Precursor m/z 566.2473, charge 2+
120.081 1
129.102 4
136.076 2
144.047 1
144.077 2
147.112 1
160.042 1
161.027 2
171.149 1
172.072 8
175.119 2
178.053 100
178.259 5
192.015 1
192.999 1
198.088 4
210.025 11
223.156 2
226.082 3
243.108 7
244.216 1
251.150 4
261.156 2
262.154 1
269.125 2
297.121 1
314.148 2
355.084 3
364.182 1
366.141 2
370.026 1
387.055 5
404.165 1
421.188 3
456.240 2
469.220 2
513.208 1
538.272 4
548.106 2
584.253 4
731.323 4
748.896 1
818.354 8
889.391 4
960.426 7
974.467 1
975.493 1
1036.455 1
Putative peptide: (carb)-QAASFYC(cam)NK
Estimated confidence: 85%
Competing matches: something else - 15%
PTMs: carbamylation on the N-terminus and carbamidomethylation on C7 | Molecular formula: C48H70N14O16S | Error: -1.3 ppm | Bond coverage: 8 of 8 | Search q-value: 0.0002 | Protein: 4-hydroxyphenylpyruvate dioxygenase (Hpd, P49429) | Residues: 31-39 | Organism: Mus musculus | Neutral mass: 1130.480 Da
Explained peaks:
120.081: F immonium
129.102: y(1)-H2O
136.076: Y immonium
144.077: a(1)
147.112: y(1)
172.072: b(1)
226.082: b(2)-NH3
243.108: b(2)
261.156: y(2)
297.121: b(3)-NH3
314.148: b(3)
404.165: y(3)-NH3
421.188: y(3)
584.253: y(4)
731.323: y(5)
818.354: y(6)
889.391: y(7)
960.426: y(8)

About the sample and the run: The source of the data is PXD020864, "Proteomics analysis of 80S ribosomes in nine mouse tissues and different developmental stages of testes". Sample organism: Mus musculus. Sample conditions: material: liver; time: adult; extract: 80S ribosome (monosome) proteins. The proteins were cleaved with trypsin. Instrument used: Orbitrap Fusion Lumos. Fragmentation used: HCD.